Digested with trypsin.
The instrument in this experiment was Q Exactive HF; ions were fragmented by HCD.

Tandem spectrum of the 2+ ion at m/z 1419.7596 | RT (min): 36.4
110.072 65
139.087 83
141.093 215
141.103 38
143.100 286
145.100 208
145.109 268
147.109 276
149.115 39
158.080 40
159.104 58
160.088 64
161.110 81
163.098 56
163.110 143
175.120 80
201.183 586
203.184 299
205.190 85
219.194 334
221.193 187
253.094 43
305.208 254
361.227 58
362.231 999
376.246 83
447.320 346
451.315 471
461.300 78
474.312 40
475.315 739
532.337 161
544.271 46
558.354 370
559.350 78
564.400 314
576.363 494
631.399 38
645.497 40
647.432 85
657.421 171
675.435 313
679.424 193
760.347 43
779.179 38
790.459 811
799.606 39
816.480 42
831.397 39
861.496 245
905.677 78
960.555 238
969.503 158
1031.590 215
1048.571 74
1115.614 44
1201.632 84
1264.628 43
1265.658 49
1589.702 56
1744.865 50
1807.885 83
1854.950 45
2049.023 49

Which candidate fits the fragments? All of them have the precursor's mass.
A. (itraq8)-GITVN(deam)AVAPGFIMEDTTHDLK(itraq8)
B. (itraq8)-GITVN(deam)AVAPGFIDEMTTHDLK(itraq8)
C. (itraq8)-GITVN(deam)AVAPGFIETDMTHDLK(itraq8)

The answer is C, (itraq8)-GITVN(deam)AVAPGFIETDMTHDLK(itraq8). Matches among the b and y ions: 14 for A, 14 for B and 16 for C.

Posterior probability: 99%
Assignments:
m/z 110.072: immonium H
m/z 305.208: cleaved tag
m/z 362.231: b1
m/z 447.320: a2
m/z 451.315: y1
m/z 475.315: b2
m/z 544.271: int(PGFIE)
m/z 558.354: b3-H2O
m/z 564.400: y2
m/z 576.363: b3
m/z 647.432: a4
m/z 657.421: b4-H2O
m/z 675.435: b4
m/z 679.424: y3
m/z 790.459: b5
m/z 816.480: y4
m/z 861.496: b6
m/z 960.555: b7
m/z 1031.590: b8
m/z 1048.571: y6
m/z 1264.628: y8
m/z 1807.885: y13
m/z 2049.023: y16